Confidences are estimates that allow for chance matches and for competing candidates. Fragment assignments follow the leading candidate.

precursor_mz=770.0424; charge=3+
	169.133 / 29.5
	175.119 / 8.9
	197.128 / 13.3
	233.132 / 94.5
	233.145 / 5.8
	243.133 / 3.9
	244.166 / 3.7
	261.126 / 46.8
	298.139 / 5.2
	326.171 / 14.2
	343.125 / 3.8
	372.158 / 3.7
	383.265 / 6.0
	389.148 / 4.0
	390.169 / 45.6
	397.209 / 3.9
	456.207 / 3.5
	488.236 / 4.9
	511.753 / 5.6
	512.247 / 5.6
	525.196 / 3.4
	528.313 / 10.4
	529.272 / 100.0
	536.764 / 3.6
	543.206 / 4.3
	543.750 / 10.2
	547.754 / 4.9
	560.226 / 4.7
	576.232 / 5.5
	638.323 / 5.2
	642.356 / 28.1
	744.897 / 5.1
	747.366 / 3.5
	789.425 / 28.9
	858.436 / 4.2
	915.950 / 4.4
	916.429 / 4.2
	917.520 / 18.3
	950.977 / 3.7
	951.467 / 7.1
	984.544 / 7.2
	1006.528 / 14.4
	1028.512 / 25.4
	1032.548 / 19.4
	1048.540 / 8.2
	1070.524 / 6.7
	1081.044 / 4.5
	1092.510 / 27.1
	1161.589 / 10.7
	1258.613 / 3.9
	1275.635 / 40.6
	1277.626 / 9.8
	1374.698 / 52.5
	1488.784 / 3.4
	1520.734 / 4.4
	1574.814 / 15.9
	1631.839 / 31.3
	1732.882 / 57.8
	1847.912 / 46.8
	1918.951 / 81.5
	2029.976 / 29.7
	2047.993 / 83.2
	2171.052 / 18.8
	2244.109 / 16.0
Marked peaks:
175.119 y1+
197.128 b2-CH4SO+
233.132 a2+
243.133 int(LE)
261.126 b2+
326.171 b3-CH4SO+
372.158 b3-H2O+
390.169 b3+
397.209 b4-CH4SO+
512.247 y4-NH3+
529.272 y4+
576.232 b5+
638.323 y10++
642.356 y5+
789.425 y6+
858.436 y15-NH3++
915.950 y16-NH3++
917.520 y7+
950.977 y17-H2O++
951.467 y17-NH3++
1032.548 y8+
1081.044 y19++
1161.589 y9+
1258.613 y10-NH3+
1275.635 y10+
1374.698 y11+
1574.814 y13+
1631.839 y14+
1732.882 y15+
1847.912 y16+
1918.951 y17+
2029.976 y18-H2O+
2047.993 y18+
Assignment: M(+15.99)LEADTGSIVNEDKFLPQER
Posterior probability: 99%
Modified residues: oxidation on M1; Calculated monoisotopic mass: 2307.1053 Da; Matched intensity: 78%; Taxon: Nitrososphaera viennensis; Measured neutral mass: 2307.105 Da

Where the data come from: In terms of species, the sample is from Nitrososphaera viennensis EN76. Experimental condition: strain: EN76; material: membrane fraction; medium: freshwater medium with ammonium chloride and pyruvate; setting: continuous bioreactor culture; extract: n-dodecyl-beta-D-maltoside solubilised membrane proteins, gel bands. The enzyme used for digestion was trypsin. Acquisition instrument: Q Exactive HF. Processing: isotope clusters collapsed and converted to charge 1; other peaks left as measured.